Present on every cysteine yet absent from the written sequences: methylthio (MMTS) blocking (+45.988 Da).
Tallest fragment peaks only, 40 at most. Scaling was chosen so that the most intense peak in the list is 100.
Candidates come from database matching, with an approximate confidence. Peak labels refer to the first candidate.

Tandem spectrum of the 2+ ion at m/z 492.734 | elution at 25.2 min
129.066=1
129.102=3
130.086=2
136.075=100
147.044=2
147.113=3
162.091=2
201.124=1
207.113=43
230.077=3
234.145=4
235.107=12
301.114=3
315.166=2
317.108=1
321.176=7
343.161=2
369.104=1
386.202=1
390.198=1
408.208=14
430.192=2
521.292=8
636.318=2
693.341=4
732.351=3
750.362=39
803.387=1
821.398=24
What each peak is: 147.11 y1 +K; 234.15 y2 +S; 321.18 y3 +S; 408.21 y4 +S; 521.29 y5 +I; 636.32 y6 +D; 693.34 y7 +G; 750.36 y8 +G; 821.40 y9 +A; 235.11 b2 +YA; 129.10 y1-H2O; 130.09 y1-NH3; 390.20 y4-H2O; 732.35 y8-H2O; 803.39 y9-H2O; 207.11 a2; 129.07 internal AG; 201.12 internal IS; 230.08 internal GGD; 301.11 internal AGGD; 343.16 internal GGDI; 136.08 imm Y
Potential peptides:
1. YAGGDISSSK (99%)
Mods: none
Formula: C41H65N11O17
Monoisotopic mass: 983.4560 Da
Bonds covered: 9 of 9
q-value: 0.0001
From protein: RCK N-terminal domain-containing protein (MARPO_0055s0072, A0A2R6WVD4)
Taxon: Marchantia polymorpha
Measured neutral mass: 983.453 Da

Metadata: The sample was taken from Marchantia polymorpha. The peptides come from proteins digested with trypsin. Fragmentation by HCD; spectra measured on Orbitrap Exploris 480.